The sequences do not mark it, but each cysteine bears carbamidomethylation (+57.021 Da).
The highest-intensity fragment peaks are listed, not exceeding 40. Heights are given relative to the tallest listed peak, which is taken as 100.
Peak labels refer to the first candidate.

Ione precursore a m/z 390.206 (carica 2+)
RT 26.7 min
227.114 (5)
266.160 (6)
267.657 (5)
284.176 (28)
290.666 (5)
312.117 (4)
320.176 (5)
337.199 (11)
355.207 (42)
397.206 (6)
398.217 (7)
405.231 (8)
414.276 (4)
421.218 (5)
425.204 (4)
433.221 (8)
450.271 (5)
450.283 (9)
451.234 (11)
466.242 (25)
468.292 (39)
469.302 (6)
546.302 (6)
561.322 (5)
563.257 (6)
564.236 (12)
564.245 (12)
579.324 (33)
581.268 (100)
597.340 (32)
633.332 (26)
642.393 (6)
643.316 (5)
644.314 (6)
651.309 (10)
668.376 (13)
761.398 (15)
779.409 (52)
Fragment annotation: 779.409 [p] | 355.207 [y3] | 468.292 [y4] | 579.324 [y5-H2O] | 597.340 [y5] | 284.176 [y2] | 668.376 [y6] | 451.234 [ELAH internal] | 337.199 [y3-H2O] | 450.283 [y4-H2O] | 397.206 [a4] | 266.160 [y2-H2O] | 312.117 [b3] | 425.204 [b4]
ID: [-17.0265]-QAELAHK - almost certain
Formula: C34H54N10O11 | Bond coverage: 5 of 6 | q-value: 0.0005 | Precursor neutral mass: 778.397 Da | Stretches of unproven order: H6-K7

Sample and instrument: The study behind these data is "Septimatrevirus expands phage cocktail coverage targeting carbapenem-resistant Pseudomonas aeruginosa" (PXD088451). Proteolysis was carried out with trypsin. MS instrument: timsTOF HT.